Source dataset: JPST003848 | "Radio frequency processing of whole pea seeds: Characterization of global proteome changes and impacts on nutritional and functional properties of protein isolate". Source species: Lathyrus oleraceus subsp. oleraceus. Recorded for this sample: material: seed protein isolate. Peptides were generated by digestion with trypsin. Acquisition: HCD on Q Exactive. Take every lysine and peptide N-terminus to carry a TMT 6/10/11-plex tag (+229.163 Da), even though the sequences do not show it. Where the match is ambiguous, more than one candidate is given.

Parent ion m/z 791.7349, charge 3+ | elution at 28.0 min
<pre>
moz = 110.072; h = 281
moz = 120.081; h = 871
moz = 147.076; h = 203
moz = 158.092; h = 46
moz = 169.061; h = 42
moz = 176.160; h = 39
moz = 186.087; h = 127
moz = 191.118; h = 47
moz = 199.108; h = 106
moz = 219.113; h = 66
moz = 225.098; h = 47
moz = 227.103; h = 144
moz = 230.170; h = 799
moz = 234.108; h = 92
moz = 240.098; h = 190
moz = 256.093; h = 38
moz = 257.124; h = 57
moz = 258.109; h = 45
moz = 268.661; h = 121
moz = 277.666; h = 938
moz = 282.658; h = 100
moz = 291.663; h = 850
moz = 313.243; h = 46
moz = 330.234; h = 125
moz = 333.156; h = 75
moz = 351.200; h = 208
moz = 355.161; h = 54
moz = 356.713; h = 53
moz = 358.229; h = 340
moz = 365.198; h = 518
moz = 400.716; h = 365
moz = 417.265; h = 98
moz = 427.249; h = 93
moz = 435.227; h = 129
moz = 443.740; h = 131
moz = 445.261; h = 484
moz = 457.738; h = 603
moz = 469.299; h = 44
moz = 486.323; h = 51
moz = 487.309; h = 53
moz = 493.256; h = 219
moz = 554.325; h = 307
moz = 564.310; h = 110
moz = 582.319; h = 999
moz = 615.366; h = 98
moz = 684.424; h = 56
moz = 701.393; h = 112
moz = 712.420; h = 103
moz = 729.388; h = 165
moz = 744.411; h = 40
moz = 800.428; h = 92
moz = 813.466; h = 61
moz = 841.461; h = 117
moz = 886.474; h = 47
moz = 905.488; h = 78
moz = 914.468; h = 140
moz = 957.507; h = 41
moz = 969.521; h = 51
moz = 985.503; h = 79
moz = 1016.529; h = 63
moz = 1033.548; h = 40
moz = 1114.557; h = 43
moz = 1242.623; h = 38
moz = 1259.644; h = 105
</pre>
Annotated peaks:
y1 147.076
y2 234.108
y6 905.488
y7 1033.548
y9 1259.644
b1 358.229
b2 445.261
b3 582.319
b3 2+ 291.663
b4 729.388
b4 2+ 365.198
b5 800.428
b5 2+ 400.716
b6 914.468
b6 2+ 457.738
b7 985.503
b7 2+ 493.256
b8 1114.557
y7-NH3 1016.529
y9-NH3 1242.623
b2-H2O 427.249
b3-H2O 564.310
b3-H2O 2+ 282.658
a1 330.234
a2 417.265
a3 554.325
a4 701.393
a6 886.474
a7 957.507
AN-CO internal 158.092
AN internal 186.087
FA-CO internal 191.118
EP-CO internal 199.108
FA internal 219.113
SH internal 225.098
EP internal 227.103
EQ-H2O internal 240.098
ANA internal 257.124
EQ internal 258.109
FAN internal 333.156
PEQ internal 355.161
KE-H2O internal 469.299
QK internal 486.323
KE internal 487.309
EQK internal 615.366
PEQK internal 712.420
EQKE internal 744.411
PEQKE internal 841.461
PEQKEQ internal 969.521
Imm-H 110.072
Imm-F 120.081
whole tag 230.170
Proposed peptides:
* QSHFANAEPEQKEQGSQ - 0.99
Modified residues: only the fixed ones
Elemental formula: C95[13C]8H159N27[15N]2O35
Protein: Convicilin (cvc, Q9M3X6)
Protein positions: 583-599
Neutral mass: 2372.183 Da
Order not shown by the fragments: P9-E10, K12-G15